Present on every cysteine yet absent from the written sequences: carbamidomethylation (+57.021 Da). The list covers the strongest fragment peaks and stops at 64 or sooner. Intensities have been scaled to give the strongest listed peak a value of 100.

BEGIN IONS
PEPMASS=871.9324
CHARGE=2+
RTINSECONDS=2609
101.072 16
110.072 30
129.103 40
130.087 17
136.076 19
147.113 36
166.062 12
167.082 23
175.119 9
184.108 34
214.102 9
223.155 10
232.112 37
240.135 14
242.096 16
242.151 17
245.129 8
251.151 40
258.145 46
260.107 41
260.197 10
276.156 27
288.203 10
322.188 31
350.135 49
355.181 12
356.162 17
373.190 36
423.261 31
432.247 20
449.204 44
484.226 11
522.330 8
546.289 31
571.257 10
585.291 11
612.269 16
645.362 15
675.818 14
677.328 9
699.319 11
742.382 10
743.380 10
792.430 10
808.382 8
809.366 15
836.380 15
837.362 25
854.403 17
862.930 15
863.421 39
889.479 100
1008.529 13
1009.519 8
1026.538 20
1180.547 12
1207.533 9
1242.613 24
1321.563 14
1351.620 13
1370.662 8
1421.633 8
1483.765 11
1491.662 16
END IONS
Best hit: QMLQSEHPFVNGVEK
Confidence: firm
Error: +2.6 ppm | Share of listed intensity explained: 64% | Precursor neutral mass: 1741.850 Da
Fragment assignments: {"y1+": 147.11, "y2+": 276.16, "y4+": 432.25, "y5+": 546.29, "y6+": 645.36, "y7+": 792.43, "y8+": 889.48, "y9+": 1026.54, "y11+": 1242.61, "y12+": 1370.66, "y13+": 1483.77, "y13++": 742.38, "b2+": 260.11, "b3+": 373.19, "y1-H2O+": 129.10, "y1-NH3+": 130.09, "y2-H2O+": 258.15, "y9-H2O+": 1008.53, "y9-NH3+": 1009.52, "y12-NH3++": 677.33, "b2-H2O+": 242.10, "b3-H2O+": 355.18, "b3-NH3+": 356.16, "b4-NH3+": 484.23, "b5-NH3+": 571.26, "b6-H2O+": 699.32, "b7-H2O+": 836.38, "b7-NH3+": 837.36, "b10-NH3+": 1180.55, "b12-NH3+": 1351.62, "b12-H2O++": 675.82, "a1+": 101.07, "a2+": 232.11, "parent-H2O++": 862.93, "parent-NH3++": 863.42, "LQ internal": 242.15, "PF internal": 245.13, "H immonium": 110.07}

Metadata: The sample under study is from Homo sapiens. Sample details: material: kidney tissue; method: LC-MS/MS, Q Exactive HF. Digested with trypsin. The fragmentation method was HCD.